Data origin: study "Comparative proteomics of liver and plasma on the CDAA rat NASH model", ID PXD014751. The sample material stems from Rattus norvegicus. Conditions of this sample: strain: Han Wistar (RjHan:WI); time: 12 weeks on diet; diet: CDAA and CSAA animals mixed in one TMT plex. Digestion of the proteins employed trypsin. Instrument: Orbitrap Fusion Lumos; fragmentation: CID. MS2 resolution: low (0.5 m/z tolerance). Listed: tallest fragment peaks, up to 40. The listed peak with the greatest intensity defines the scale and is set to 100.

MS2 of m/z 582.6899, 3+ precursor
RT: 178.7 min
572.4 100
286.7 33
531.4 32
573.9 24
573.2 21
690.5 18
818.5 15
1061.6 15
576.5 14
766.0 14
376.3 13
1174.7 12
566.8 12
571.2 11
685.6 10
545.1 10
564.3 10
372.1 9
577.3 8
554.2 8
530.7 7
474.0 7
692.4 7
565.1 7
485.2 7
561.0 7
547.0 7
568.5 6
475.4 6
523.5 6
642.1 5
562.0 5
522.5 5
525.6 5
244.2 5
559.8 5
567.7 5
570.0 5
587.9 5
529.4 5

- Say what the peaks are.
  {"y3 2+": 286.7, "y1": 376.3, "b6 2+": 474.0, "y2": 475.4, "b7-H2O 2+": 522.5, "b7 2+": 531.4, "y3": 572.4, "y3 isotope": 573.2, "y8-H2O 2+": 576.5, "b8 2+": 587.9, "y9 2+": 642.1, "y4": 685.6, "b4": 690.5, "b5": 818.5, "b7": 1061.6, "b8": 1174.7}

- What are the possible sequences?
  (tmt)-SFIIQQDIPVK(tmt) 99%

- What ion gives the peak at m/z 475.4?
  You are looking at y2 at m/z 475.4, which corresponds to the last 2 residues (VK), charge 1+.

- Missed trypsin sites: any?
  No, none.